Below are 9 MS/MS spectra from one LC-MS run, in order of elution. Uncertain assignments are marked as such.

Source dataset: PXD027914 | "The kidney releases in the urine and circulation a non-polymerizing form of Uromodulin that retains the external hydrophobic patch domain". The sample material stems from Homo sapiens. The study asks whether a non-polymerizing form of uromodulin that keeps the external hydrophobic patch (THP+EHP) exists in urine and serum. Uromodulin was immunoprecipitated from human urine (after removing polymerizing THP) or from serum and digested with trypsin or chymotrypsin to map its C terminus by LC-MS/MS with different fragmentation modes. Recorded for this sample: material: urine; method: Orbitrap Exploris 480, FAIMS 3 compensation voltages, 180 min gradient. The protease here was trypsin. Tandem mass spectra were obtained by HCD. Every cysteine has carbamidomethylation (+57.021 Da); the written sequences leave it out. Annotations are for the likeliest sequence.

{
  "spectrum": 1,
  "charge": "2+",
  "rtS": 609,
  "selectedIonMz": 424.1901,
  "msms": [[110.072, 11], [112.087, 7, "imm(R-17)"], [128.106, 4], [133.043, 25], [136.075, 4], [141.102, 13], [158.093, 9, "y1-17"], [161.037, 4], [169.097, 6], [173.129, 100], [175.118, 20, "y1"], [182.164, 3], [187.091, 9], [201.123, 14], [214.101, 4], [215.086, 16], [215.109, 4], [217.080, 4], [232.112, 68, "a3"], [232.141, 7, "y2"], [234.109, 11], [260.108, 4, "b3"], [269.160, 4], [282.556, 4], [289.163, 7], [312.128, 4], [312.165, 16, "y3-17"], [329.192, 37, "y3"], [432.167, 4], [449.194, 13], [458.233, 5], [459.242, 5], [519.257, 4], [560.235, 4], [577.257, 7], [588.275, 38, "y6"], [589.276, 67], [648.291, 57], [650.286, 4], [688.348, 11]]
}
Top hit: AGMGDSPGR (prob. 50%); or something unlisted (prob. 50%)

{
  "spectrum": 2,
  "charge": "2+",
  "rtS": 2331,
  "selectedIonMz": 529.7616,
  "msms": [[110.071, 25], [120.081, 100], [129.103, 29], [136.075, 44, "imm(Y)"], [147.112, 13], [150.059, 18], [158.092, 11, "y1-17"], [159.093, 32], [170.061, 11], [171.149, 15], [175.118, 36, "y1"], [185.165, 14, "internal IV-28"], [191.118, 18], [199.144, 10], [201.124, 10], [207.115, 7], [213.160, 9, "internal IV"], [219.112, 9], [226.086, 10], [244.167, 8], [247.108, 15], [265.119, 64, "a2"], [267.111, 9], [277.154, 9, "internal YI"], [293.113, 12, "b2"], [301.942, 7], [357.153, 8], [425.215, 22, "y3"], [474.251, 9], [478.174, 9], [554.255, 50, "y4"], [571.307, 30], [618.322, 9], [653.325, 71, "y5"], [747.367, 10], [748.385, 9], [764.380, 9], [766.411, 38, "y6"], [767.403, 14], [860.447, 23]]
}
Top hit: EYIVEYSR (prob. 90%)
Formula: C48H71N11O16 | Mass error: +0.6 ppm | Protein match: Sortilin-related receptor (SORL1, Q92673)

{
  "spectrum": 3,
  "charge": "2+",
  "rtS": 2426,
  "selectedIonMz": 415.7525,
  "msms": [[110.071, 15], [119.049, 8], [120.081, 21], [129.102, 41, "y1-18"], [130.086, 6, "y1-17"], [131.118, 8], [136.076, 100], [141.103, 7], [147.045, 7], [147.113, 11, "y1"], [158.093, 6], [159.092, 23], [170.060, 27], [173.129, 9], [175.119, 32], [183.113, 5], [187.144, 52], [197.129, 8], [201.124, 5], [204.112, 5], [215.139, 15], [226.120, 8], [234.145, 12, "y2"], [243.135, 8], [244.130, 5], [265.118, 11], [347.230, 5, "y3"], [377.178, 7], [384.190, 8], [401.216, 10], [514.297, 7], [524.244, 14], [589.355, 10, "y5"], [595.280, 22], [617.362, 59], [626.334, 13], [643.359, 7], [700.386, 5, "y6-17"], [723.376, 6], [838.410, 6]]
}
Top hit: LQLELSK (prob. 70%); or something unlisted (prob. 30%)

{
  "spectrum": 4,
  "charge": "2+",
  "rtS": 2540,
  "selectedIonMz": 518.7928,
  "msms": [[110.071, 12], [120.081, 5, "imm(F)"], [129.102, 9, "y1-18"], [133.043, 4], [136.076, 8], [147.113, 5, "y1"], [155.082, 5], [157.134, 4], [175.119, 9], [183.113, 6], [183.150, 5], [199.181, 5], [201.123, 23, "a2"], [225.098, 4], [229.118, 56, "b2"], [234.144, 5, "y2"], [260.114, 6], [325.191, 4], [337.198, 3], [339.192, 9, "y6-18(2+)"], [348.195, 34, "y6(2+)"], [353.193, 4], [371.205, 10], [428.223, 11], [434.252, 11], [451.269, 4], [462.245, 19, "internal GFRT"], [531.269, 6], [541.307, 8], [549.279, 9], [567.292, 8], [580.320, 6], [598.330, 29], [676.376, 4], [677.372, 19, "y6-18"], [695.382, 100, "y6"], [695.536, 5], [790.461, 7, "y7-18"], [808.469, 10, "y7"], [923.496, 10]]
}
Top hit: DLLGFRTSK (prob. 60%); or something unlisted (prob. 40%)

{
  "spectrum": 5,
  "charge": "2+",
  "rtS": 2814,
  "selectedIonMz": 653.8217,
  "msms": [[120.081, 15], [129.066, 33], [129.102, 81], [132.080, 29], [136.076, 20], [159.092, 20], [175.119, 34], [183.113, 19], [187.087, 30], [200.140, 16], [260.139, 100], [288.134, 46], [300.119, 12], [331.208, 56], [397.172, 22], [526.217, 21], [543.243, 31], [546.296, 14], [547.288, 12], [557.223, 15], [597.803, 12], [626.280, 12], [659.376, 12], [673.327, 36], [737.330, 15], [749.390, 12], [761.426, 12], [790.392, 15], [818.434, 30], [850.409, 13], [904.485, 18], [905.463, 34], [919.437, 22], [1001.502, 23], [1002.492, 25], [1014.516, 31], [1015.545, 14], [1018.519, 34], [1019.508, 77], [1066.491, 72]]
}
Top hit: not identified

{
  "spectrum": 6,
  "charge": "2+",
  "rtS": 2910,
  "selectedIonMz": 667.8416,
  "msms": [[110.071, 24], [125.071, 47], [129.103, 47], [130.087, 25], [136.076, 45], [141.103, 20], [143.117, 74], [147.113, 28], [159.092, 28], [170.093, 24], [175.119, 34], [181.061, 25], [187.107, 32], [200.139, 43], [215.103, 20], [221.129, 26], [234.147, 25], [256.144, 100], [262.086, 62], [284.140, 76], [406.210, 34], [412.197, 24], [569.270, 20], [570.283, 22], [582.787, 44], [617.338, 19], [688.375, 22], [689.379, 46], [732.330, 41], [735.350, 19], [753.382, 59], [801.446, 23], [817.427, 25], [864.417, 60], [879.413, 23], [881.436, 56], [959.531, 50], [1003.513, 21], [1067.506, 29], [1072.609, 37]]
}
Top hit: unidentified

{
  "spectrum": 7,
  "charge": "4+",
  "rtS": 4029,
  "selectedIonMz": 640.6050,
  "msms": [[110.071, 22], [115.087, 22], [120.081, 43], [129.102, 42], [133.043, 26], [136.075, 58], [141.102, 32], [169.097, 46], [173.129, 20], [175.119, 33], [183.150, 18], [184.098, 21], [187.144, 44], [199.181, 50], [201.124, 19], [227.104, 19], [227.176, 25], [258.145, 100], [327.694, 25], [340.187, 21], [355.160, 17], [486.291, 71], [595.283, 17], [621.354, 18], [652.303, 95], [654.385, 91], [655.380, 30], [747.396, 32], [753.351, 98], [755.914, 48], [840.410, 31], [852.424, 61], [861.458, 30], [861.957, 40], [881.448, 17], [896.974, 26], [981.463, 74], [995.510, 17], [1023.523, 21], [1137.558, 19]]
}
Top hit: not identified

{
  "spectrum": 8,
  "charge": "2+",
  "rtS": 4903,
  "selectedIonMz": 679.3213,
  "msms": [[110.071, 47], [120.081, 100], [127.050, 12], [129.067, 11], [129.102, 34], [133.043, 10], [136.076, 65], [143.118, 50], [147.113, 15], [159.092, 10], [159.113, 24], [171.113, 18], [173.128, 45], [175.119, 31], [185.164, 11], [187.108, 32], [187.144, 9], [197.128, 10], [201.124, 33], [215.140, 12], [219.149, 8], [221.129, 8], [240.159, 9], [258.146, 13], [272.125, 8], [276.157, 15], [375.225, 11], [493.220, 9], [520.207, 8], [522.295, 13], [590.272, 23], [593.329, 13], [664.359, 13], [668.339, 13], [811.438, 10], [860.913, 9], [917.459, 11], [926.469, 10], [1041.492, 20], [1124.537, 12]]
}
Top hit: no confident match

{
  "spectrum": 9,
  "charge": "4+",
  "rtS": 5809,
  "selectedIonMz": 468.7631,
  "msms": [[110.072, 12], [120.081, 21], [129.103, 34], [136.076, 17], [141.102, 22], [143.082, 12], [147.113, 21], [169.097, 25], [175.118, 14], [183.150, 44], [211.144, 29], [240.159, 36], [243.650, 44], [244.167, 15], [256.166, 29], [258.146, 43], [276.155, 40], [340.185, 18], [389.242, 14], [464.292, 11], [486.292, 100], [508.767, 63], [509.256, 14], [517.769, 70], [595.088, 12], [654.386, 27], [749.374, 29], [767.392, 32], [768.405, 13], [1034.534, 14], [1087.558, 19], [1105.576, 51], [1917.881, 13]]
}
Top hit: unknown